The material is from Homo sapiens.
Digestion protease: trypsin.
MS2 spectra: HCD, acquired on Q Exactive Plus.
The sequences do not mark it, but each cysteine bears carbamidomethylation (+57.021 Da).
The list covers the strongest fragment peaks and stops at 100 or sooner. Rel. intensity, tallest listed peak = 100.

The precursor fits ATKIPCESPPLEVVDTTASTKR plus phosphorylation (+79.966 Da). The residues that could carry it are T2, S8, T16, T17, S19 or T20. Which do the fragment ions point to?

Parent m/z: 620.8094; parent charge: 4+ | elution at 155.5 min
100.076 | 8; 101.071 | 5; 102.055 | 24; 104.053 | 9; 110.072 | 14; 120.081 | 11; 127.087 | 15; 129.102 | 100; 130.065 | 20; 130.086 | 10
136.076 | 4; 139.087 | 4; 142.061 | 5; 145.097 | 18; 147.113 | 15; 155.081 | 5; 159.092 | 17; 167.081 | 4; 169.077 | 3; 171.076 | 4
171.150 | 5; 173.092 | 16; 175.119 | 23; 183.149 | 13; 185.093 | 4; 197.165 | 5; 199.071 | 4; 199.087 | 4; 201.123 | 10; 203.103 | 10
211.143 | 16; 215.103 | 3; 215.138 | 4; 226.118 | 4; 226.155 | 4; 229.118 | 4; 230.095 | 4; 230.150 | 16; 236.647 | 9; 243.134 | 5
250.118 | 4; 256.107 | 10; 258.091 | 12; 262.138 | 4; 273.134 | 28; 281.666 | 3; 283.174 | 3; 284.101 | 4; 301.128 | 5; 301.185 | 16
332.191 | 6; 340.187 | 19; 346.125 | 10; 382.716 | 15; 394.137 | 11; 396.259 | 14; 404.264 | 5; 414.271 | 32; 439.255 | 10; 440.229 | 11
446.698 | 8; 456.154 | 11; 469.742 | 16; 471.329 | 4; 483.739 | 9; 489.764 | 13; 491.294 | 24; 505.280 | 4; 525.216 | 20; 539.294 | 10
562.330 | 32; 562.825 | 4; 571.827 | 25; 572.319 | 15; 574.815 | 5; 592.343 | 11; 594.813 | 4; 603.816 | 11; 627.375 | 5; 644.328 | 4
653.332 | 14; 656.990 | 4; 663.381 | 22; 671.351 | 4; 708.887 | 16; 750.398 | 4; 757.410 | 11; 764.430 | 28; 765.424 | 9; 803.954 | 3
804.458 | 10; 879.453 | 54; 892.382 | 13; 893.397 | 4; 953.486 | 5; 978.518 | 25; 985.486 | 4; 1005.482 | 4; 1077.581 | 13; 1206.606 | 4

The modification must be on S8, not on T2, to fit b2 at 173.092, b3 at 301.185 and b4 at 414.271. What is seen for y7 at 764.430, y8 at 879.453 and y9 at 978.518 fits S8 and does not fit T16. y7 at 764.430, y8 at 879.453 and y9 at 978.518 will fit S8 but will not fit T17. Site assignment: S8 (ATKIPCES[Phospho]PPLEVVDTTASTKR).

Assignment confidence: 99%
Fragment annotation:
102.06  immonium E
145.10  a2
155.08  b2-H2O
173.09  b2
175.12  y1
281.67  y5²⁺
283.17  b3-H2O
301.19  b3
332.19  y6²⁺
340.19  PLE internal
382.72  y7²⁺
396.26  b4-H2O
404.26  y3
414.27  b4
439.26  PLEV internal
440.23  y8²⁺
483.74  b9-H3PO4²⁺
489.76  y9²⁺
491.29  y4
505.28  y14³⁺
539.29  y10²⁺
562.33  y5
594.81  y11-H2O²⁺
603.82  y11²⁺
653.33  b6-H2O
663.38  y6
671.35  b6
708.89  y13²⁺
757.41  y14²⁺
764.43  y7
879.45  y8
978.52  y9
1077.58  y10